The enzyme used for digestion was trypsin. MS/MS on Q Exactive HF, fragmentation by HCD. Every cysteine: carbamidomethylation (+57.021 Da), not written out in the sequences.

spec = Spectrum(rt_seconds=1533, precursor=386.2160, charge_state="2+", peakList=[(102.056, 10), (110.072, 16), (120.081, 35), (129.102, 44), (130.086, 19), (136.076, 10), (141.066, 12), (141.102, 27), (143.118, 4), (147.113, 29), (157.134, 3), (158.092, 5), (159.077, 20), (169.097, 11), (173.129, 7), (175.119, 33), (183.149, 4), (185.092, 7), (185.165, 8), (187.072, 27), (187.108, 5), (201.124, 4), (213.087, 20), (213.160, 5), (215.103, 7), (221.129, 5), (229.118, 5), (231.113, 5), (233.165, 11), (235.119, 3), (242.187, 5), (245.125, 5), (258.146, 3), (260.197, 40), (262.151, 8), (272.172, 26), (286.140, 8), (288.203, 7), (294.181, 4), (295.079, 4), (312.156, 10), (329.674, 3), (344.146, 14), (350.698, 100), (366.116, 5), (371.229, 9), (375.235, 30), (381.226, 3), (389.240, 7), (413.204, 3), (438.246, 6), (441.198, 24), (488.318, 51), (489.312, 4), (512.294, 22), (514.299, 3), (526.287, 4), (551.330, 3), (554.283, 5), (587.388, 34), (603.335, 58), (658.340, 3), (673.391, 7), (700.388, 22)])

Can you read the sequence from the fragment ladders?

Precursor m/z 386.2160 at 2+ works out to 770.417 Da neutral mass.

The y ions, taken from the C-terminus, build up from water plus a proton (19.018):
y1 147.113: +128.095 = K
y2 260.197: +113.084 = L/I
y3 389.240: +129.043 = E
y5 603.335: +214.095 = possibly D + V (order not shown)
y6 700.388: +97.053 = P
MH+ exceeds the last y ion by 71.04, corresponding to A

So far the sequence reads AP{214.095}ELK, with masses in place of the unread parts. Any L could be I.

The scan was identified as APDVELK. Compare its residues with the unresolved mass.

214.095 = DV (calculated 214.095)
Peptide mass: 770.417 Da (calculated).

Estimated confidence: near certain
Assigned peaks: 350.698 -> y6++, 603.335 -> y5, 129.102 -> y1-H2O, 260.197 -> y2, 147.113 -> y1, 141.102 -> a2, 441.198 -> int PDVE, 700.388 -> y6, 130.086 -> y1-NH3, 344.146 -> int DVE, 169.097 -> b2, 312.156 -> int PDV, 102.056 -> imm(E), 371.229 -> y3-H2O, 389.240 -> y3, 554.283 -> int PDVEL, 242.187 -> y2-H2O